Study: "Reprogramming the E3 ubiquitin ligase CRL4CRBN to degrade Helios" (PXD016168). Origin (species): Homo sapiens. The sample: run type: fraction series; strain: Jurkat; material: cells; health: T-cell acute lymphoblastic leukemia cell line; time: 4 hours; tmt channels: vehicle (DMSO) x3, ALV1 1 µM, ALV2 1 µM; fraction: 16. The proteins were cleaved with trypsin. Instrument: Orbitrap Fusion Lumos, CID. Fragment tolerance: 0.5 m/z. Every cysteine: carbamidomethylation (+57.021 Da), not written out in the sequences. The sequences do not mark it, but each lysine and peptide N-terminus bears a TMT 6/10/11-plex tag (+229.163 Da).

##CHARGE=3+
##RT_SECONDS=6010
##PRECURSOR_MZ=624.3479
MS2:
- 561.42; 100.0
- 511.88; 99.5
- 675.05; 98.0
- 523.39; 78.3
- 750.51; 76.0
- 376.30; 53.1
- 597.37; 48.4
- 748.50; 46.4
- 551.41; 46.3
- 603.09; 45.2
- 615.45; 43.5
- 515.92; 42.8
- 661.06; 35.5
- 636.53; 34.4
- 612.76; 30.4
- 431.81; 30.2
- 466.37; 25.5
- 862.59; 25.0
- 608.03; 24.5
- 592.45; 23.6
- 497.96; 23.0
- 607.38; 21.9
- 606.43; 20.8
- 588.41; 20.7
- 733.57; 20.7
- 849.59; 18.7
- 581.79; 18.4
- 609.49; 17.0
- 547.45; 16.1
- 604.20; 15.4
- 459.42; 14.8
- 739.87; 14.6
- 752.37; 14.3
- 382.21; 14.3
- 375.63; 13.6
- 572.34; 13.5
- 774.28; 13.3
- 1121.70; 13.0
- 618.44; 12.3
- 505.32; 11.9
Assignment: AHLPDVCVNLM(+15.99)K
Match confidence: 0.99
PTMs: oxidation on M11; Molecular formula: C76[13C]8H141N19[15N]2O22S2; Precursor mass error: +0.4 ppm; Intensity explained: 64%; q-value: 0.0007; Protein match: DNA-dependent protein kinase catalytic subunit (PRKDC, P78527); Location: 1393-1404; Protein's organism: Homo sapiens; Cleavage: one end was not made by the enzyme; Order taken from the database: A1-L3
Annotated peaks:
- 376.30: y1
- 382.21: b5 2+
- 431.81: b6 2+
- 505.32: y6 2+ or y2-H2O
- 511.88: b7 2+
- 523.39: y2
- 551.41: b3
- 561.42: b8 2+
- 609.49: b9-H2O 2+
- 612.76: y8 2+
- 636.53: y3
- 661.06: y9 2+
- 675.05: b10 2+
- 733.57: y4-NH3
- 748.50: b11 2+
- 750.51: y4
- 849.59: y5
- 862.59: b6
- 1121.70: b8